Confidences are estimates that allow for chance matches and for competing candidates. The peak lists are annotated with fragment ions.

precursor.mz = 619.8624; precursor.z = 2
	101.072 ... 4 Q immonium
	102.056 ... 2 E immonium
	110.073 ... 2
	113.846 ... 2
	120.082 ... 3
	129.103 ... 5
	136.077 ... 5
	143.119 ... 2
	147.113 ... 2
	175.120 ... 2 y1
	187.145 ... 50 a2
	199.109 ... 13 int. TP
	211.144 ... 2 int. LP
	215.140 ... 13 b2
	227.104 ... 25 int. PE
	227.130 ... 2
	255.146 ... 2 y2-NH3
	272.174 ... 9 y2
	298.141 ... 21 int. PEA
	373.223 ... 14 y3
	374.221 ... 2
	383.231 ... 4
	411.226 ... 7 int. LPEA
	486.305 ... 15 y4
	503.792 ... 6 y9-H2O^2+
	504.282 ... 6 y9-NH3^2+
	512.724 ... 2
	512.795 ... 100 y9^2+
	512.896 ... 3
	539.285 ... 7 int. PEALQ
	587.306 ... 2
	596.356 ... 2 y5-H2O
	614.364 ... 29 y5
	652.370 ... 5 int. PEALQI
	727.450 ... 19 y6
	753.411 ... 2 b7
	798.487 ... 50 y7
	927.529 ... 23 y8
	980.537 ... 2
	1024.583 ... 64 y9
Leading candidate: TLPEALQITPR
Chance of being right: 99%
Calculated mass: 1237.7030 Da | Precursor mass error: +5.8 ppm | Share of listed intensity explained: 93% | Bonds covered: 9 of 10 | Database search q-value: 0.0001 | Measured neutral mass: 1237.710 Da | Order not shown by the fragments: T1-L2

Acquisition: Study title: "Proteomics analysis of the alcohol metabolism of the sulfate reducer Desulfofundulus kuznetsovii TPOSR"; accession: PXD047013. The specimen is from Desulfofundulus sp. TPOSR. The sample: strain: TPOSR (DSM 110707); genome: GCF_011393055.1; material: cells; treatment: lactate (20 mM) as electron donor; time: mid-exponential phase. Enzyme: trypsin. Fragment spectra were generated by HCD and measured on Orbitrap Exploris 480.